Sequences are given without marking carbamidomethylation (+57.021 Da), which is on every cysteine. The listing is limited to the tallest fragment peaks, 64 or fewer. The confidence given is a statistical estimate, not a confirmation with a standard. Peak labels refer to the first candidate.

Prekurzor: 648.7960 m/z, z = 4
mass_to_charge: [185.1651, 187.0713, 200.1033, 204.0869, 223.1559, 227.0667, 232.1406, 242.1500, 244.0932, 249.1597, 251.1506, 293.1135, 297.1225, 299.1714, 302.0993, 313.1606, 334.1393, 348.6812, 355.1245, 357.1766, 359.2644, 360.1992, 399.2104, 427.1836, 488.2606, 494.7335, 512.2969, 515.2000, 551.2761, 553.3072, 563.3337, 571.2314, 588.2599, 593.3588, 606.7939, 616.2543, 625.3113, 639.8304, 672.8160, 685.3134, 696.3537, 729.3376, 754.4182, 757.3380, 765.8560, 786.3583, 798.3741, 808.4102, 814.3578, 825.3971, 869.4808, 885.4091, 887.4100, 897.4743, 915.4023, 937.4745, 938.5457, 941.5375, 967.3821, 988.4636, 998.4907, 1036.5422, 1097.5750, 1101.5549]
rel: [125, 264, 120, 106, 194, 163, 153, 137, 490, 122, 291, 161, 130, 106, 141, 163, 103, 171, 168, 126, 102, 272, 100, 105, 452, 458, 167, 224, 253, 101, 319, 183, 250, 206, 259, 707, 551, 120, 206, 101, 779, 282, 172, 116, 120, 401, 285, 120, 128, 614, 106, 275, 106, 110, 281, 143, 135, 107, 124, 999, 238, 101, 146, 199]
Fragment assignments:
y2+ 232.14
y3+ 360.20
y4+ 488.26
y5+ 625.31
y5++ 313.16
y6+ 696.35
y6++ 348.68
y7+ 825.40
y8+ 988.46
y8++ 494.73
y9+ 1101.55
y9++ 551.28
y11++ 672.82
y13++ 765.86
b4+ 616.25
b5+ 729.34
b6+ 786.36
b7+ 915.40
y10-NH3++ 606.79
y13-NH3++ 757.34
a4+ 588.26
a7+ 887.41
int(GE) 187.07
int(LH-CO) 223.16
int(QI) 242.15
int(DQ) 244.09
int(LH) 251.15
int(YE) 293.11
int(GED) 302.10
int(GEF) 334.14
int(DQI) 357.18
Peptide call: [Acetyl]-CLHYLGEFGEDQIYEAHQQGR 99%
Modified residues: acetylation on the N-terminus; Mass error: +1.9 ppm; Intensity explained: 66%; Bond coverage: 14 of 20; Organism: Homo sapiens; Precursor neutral mass: 2591.155 Da; Order not fixed by the main ion series: C1-Y4, G9-E10, D11-Q12, G20-R21

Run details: The biological material was derived from Homo sapiens. Recorded for this sample: material: colon mucosa biopsy (sigmoid); clinical group: ulcerative colitis (non-inflamed tissue); method: nanoLC C18, Q Exactive Plus, positive DDA, label-free. For these spectra the fragmentation method was HCD.